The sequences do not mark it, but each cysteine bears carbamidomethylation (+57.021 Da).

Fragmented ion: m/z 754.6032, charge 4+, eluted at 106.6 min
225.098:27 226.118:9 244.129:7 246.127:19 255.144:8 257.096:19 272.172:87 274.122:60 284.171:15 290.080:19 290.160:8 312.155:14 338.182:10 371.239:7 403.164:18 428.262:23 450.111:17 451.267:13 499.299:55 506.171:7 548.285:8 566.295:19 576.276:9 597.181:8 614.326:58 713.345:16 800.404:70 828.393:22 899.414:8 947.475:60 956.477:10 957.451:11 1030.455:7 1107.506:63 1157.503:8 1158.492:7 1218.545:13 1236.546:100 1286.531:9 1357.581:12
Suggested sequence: HSLLDFDKPVSYGAQAEEEWHYEHK [99%]
Elemental formula: C137H191N35O43; Calculated mass: 3014.3835 Da; Precursor mass error: +0.1 ppm; Explained intensity: 20%; Observed mass: 3014.384 Da
Explained peaks: 225.098 [b2] | 284.171 [y2] | 338.182 [b3] | 451.267 [b4] | 548.285 [b5-H2O] | 566.295 [b5] | 576.276 [y4] | 713.345 [y5] | 828.393 [b7] | 899.414 [y6] | 956.477 [b8] | 1030.455 [y17++] | 1157.503 [y8] | 1286.531 [y9] | 1357.581 [y10]
Probably mixed in: LCECFWDAGVPR [z=2] - 272.172 [y2] | 274.122 [b2] | 371.239 [y3] | 403.164 [b3] | 428.262 [y4] | 499.299 [y5] | 614.326 [y6] | 800.404 [y7] | 947.475 [y8] | 1107.506 [y9] | 1236.546 [y10]

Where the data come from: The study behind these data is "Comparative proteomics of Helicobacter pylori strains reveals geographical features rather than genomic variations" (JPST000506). The sample: organism: Helicobacter pylori. Digestion enzyme: trypsin.